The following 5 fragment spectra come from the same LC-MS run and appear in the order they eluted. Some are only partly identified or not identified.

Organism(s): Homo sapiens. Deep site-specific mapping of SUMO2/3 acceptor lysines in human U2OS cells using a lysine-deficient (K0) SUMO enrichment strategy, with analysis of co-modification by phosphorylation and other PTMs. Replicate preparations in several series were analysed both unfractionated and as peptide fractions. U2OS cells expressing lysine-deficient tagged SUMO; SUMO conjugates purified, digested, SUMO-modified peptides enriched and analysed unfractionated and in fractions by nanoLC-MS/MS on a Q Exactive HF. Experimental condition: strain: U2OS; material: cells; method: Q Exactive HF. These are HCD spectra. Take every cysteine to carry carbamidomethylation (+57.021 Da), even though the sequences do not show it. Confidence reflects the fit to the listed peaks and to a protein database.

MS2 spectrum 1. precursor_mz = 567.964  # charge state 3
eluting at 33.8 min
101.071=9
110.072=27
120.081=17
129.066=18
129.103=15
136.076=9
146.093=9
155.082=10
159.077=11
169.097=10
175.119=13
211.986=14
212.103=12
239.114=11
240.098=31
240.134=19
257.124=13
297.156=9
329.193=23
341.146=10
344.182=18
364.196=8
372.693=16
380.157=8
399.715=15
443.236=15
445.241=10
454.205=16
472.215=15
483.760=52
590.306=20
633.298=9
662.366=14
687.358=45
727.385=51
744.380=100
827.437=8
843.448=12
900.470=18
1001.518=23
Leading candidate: (ac)-LTSQTKTGVGPFNPGR
P(correct): 0.90
From protein: Zinc finger MYM-type protein 2 (ZMYM2, Q9UBW7)
Position in protein: 248-263
Explained peaks: y7 744.38, y6 687.36, y3 329.19, y10 1001.52, y5 590.31, b3 344.18, y9 900.47, imm(F) 120.08, y7²⁺ 372.69, y4 443.24, y1 175.12, y8 843.45, internal NP 212.10, internal TG 159.08, internal SQTK 445.24, internal GP 155.08, imm(Q) 101.07

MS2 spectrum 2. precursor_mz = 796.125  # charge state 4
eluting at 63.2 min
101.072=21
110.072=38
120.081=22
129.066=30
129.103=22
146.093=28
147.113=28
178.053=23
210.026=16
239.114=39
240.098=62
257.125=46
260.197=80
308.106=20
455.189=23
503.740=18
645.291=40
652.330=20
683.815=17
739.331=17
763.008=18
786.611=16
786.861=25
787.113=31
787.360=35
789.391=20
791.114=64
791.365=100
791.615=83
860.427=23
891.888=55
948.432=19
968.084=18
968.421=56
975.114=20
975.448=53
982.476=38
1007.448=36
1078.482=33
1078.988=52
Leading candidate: (ac)-M(ox)RKHTGEKPYLCQQCGAAFAHNYDLK
P(correct): 0.90
From protein: Zinc finger and BTB domain-containing protein 7A (ZBTB7A, O95365)
Position in protein: 429-454
Explained peaks: p-H2O⁴⁺ 791.62, y2 260.20, y15²⁺ 891.89, b18-H2O²⁺ 1078.99, imm(H) 110.07, y18²⁺ 1078.48, y1 147.11, y7 860.43, imm(F) 120.08, y1-H2O 129.10, imm(Q) 101.07, y5 652.33, y6 789.39, y16²⁺ 948.43, y12²⁺ 683.82, y13-NH3²⁺ 739.33

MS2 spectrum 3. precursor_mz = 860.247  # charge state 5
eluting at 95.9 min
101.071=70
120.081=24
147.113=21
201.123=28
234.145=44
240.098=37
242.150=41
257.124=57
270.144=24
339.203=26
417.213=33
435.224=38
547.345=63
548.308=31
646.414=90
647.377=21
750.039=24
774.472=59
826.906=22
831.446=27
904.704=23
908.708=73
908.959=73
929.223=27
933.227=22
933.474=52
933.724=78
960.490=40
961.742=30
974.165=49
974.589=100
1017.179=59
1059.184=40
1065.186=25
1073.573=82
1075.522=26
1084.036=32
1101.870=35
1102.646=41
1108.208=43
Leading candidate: CRRLSSFIVKEN(deam)EQQPDHTNRGTTEPLQISQVSLISK
P(correct): 0.15
Lower-ranked matches: CRRLSSFIVKENEQQPDHTN(deam)RGTTEPLQISQVSLISK (prob. 0.15); CRRLSSFIVKENEQ(deam)QPDHTNRGTTEPLQISQVSLISK (prob. 0.10); CRRLSSFIVKENEQQ(deam)PDHTNRGTTEPLQISQVSLISK (prob. 0.10); anything else (prob. 0.50)
Explained peaks, taking the likeliest candidate: y9 974.59, y6 646.41, imm(Q) 101.07, y5 547.35, y7 774.47, y2 234.15, y10 1102.65, internal LSSF 435.22, internal PLQ 339.20, imm(F) 120.08, y1 147.11

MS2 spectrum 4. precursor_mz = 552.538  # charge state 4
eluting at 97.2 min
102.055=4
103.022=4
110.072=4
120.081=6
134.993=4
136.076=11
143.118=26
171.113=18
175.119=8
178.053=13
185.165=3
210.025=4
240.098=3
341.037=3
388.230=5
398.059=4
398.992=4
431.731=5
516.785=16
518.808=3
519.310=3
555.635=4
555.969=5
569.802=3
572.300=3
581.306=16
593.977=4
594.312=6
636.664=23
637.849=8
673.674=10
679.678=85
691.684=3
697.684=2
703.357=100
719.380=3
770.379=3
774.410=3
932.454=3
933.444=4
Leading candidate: VAEQ(deam)LRAYLEGTCVDGLRR
P(correct): 0.35
Lower-ranked matches: VAEQLRAYLEGTCVDGLRR isolated at M+1 (prob. 0.25); anything else (prob. 0.40)
Explained peaks, taking the likeliest candidate: y18³⁺ 703.36, y17³⁺ 679.68, a2 143.12, y16³⁺ 636.66, b2 171.11, imm(Y) 136.08, y1 175.12, imm(E) 102.06

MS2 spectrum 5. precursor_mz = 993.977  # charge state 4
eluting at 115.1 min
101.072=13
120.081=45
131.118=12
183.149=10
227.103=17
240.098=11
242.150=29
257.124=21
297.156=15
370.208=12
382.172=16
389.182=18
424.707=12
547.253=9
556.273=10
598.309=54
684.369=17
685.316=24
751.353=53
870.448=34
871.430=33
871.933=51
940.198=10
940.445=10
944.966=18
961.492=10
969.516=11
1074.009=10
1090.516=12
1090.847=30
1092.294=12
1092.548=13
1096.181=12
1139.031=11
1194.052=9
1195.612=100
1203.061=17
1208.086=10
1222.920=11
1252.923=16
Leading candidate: (carb)-IFRLEQGEEPWRLEEEFPSQSFPEVWTADHLK
P(correct): 0.60
Lower-ranked matches: anything else (prob. 0.40)
Explained peaks: y10 1195.61, y10²⁺ 598.31, y15²⁺ iso1 871.93, imm(F) 120.08, y7 870.45, y15²⁺ 871.43, y16²⁺ 944.97, y6 684.37, imm(Q) 101.07, y8 969.52, y18²⁺ 1074.01, internal PSQSF 547.25